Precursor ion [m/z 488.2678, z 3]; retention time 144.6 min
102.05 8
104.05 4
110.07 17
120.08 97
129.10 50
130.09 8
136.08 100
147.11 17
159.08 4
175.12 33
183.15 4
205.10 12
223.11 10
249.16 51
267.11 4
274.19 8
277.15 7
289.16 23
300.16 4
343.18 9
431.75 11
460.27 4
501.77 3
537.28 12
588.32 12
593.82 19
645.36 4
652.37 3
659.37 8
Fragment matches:
175.12 y1
289.16 y2
645.36 y5
501.77 y8++
537.28 y9++
593.82 y10++
277.15 b2
249.16 a2
300.16 int(LAD)
102.05 imm. E
136.08 imm. Y
Sequences that fit:
1) LYLADLEIKDNR (confidence 99%)
Mods: none; Calculated monoisotopic mass: 1461.7827 Da; Mass error: -0.8 ppm; Backbone bonds with an ion: 6 of 11; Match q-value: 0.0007; From protein: Uncharacterized protein (PP_5643, A0A140FWJ5); Protein's organism: Pseudomonas putida; Stretches of unproven order: L1-Y2, D5-E7, I8-D10

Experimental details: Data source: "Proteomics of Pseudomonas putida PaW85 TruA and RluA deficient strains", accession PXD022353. Sample origin: Pseudomonas putida KT2440. Conditions of this sample: strain: PaW85 (KT2440 isogenic); material: whole cells; genotype: truA deletion; medium: M9 glucose + casamino acids; time: mid-log phase. The digesting enzyme was trypsin. Measurements were performed with LTQ Orbitrap XL as the instrument.